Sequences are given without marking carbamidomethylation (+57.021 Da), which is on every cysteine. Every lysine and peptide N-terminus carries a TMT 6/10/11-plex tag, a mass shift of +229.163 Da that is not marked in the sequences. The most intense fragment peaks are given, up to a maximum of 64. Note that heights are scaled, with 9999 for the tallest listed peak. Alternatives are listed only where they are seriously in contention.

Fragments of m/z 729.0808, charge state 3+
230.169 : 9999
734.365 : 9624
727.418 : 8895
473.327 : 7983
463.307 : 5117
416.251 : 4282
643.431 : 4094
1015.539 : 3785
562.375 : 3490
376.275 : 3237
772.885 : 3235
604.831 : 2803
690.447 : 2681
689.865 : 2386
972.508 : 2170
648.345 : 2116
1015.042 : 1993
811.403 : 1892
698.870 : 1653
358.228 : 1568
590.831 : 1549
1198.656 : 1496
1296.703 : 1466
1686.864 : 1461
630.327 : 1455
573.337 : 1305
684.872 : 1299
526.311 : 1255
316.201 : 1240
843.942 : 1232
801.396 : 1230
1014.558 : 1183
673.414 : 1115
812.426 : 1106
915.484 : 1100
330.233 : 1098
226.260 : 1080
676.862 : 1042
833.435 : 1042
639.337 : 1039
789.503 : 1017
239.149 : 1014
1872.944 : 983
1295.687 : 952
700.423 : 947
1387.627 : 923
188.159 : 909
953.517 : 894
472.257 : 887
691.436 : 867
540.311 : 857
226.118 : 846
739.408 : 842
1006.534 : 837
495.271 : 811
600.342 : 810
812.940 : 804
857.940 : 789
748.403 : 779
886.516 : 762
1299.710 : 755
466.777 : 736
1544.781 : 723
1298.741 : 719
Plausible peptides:
* EKDTFESTVQVSK - 99%
PTMs: only the fixed ones; Explained intensity: 33%; Cleavages seen: 10 of 12; Taxon: Homo sapiens; Observed mass: 2184.221 Da
Assigned peaks: y1 = 376.275, y2 = 463.307, y3 = 562.375, y5 = 789.503, b3++ = 416.251, b4++ = 466.777, b5++ = 540.311, b6++ = 604.831, b7 = 1295.687, b7++ = 648.345, b8++ = 698.870, b9++ = 748.403, b10++ = 812.426, y4-NH3 = 673.414, b7-H2O++ = 639.337, b8-H2O++ = 689.865, intact tag = 230.169

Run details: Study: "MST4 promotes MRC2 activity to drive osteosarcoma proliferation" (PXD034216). The sample under study is from Homo sapiens. Sample conditions: strain: SaOS-2; material: osteosarcoma cells; tmt mix: MST4 overexpression and empty vector control, three replicates each. Digestion was done with trypsin. Mass spectrometer: Orbitrap Fusion. Fragmentation method: HCD.